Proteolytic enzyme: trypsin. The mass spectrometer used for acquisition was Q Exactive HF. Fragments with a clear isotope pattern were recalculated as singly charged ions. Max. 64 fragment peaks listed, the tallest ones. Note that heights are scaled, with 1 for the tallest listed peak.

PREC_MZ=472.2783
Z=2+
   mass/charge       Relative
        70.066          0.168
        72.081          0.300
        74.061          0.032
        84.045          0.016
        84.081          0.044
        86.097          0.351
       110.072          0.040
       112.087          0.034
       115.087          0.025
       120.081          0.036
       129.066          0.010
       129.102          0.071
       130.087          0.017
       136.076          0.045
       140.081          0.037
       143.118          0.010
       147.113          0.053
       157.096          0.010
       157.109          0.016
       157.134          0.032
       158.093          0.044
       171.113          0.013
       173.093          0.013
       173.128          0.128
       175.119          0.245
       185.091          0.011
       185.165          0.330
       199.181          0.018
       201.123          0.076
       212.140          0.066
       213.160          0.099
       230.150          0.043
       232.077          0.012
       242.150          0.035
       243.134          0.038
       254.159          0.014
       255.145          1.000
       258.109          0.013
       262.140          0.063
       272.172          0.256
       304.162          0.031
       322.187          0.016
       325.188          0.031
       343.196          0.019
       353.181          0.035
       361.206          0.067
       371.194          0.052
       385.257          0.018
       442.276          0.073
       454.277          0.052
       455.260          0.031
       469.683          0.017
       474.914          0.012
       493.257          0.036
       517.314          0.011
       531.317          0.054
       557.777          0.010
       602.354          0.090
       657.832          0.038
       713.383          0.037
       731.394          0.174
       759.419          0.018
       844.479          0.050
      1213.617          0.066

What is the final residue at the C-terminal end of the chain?
It is lysine (K).

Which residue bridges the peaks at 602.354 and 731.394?
Between the peaks lies a gap of 129.040, matching glutamate (E), for which the residue mass is 129.043.

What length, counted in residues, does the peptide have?
A total of 9 residues.

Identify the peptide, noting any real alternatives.
VLEAGLVDK [firm, 99%]

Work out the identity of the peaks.
147.113 -> y1 | 262.140 -> y2 | 361.206 -> y3 | 531.317 -> y5 | 602.354 -> y6 | 731.394 -> y7 | 844.479 -> y8 | 213.160 -> b2 | 129.102 -> y1-H2O | 130.087 -> y1-NH3 | 343.196 -> y3-H2O | 713.383 -> y7-H2O | 185.165 -> a2 | 242.150 -> int. AGL | 258.109 -> int. EAG | 371.194 -> int. LEAG | 72.081 -> imm(V) | 84.045 -> imm(E-H2O) | 84.081 -> imm(K-NH3) | 86.097 -> imm(L/I)

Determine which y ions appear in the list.
y1, y2, y3, y5, y6, y7 and y8.

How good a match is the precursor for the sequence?
Expected m/z 472.2766; deviation +3.7 ppm.